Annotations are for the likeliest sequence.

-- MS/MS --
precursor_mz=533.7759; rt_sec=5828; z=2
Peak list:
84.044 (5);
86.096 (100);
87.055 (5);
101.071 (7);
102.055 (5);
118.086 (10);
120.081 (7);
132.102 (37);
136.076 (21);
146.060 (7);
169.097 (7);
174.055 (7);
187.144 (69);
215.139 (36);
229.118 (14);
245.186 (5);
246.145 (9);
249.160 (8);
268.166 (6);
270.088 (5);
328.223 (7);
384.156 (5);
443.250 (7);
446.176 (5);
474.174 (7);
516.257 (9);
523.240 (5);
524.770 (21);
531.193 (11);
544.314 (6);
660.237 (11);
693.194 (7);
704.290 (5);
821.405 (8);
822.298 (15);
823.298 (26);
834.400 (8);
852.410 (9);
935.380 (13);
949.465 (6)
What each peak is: {"86.096": "L/I immonium", "524.770": "precursor-H2O^2+", "136.076": "Y immonium", "229.118": "y2-H2O", "118.086": "y1", "249.160": "a2", "120.081": "F immonium", "544.314": "b5", "268.166": "int(PAV)", "949.465": "b8", "523.240": "y4", "84.044": "E-H2O immonium", "102.055": "E immonium"}
Top candidate: YLPAVFEEV (0.55); TIAYESGVNL (0.20)
More than one sequence is compatible with the scan.

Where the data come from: The sample material stems from Homo sapiens. Conditions of this sample: run type: fraction series; strain: SK-N-MC expressing HLA-A*02:01; material: cells; health: Ewing sarcoma; treatment: interferon gamma; dose: 100 IU/mL; time: 24 h; extract: HLA class I peptides (bb7.2 immunoprecipitation); fraction: 1. The peptides were not produced by a protease digestion step. The peptide ions were fragmented by HCD; the mass spectrometer was Orbitrap Fusion.